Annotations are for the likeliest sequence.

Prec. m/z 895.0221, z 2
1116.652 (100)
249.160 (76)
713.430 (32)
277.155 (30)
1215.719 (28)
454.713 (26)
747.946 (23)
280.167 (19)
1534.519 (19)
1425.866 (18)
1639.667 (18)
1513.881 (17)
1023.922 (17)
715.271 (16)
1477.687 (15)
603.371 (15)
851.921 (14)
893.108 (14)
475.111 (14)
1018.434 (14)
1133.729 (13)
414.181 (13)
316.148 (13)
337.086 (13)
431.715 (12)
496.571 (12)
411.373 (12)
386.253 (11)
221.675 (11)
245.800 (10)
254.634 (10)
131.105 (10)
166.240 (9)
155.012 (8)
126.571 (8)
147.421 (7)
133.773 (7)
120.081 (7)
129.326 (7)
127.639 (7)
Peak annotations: 249.160 -> a2, 277.155 -> b2, 603.371 -> y5, 713.430 -> y13++, 747.946 -> y14-H2O++, 1116.652 -> y10, 1215.719 -> y11, 1425.866 -> y13, 1513.881 -> b14
Candidate sequences:
- YLSPLVDATLLLLTEK (90%)
Calculated mass: 1788.0285 Da
Matched intensity: 47%
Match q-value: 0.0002
Order not fixed by the main ion series: Y1-L2, P4-L5, D7-L11, L12-T14, E15-K16

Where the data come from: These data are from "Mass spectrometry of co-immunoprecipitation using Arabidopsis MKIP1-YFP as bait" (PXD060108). Species of origin: Arabidopsis thaliana. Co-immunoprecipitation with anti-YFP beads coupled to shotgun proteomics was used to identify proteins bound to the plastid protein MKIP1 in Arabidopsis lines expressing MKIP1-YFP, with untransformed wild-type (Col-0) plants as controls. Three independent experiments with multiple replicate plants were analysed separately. Soluble leaf proteins immunoprecipitated with anti-YFP µMACS beads; TCA precipitation, microwave trypsin digestion, optional Phoenix cleanup; nanoAcquity C18 90-min gradient, Q Exactive DDA top12 HCD; MaxQuant. The sample: strain: Col-0; extract: anti-YFP co-immunoprecipitate. Peptides were generated by digestion with trypsin. The measurements were made on Q Exactive. The software merged each recognised isotope cluster into one peak at charge 1.